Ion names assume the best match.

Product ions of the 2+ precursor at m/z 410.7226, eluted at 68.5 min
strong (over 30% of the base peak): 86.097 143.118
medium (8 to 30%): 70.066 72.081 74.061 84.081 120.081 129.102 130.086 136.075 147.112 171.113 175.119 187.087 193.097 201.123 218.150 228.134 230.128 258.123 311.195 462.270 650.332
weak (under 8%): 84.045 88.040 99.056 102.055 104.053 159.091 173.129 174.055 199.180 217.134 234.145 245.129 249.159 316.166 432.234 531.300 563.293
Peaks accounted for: 147.11 = y1, 218.15 = y2, 462.27 = y4, 650.33 = y6, 171.11 = b2, 228.13 = b3, 129.10 = y1-H2O, 130.09 = y1-NH3, 201.12 = y2-NH3, 143.12 = a2, 217.13 = internal PF-CO, 245.13 = internal PF, 316.17 = internal PFA, 70.07 = imm. P, 84.08 = imm. K-NH3, 86.10 = imm. L/I, 104.05 = imm. M, 120.08 = imm. F
Possible peptides:
* GLGMPFAK | high, 98%
Calculated monoisotopic mass: 819.4313 Da
Share of listed intensity explained: 68%
Bond coverage: 5 of 7
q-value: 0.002
Neutral mass: 819.431 Da

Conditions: The proteins underwent trypsin digestion.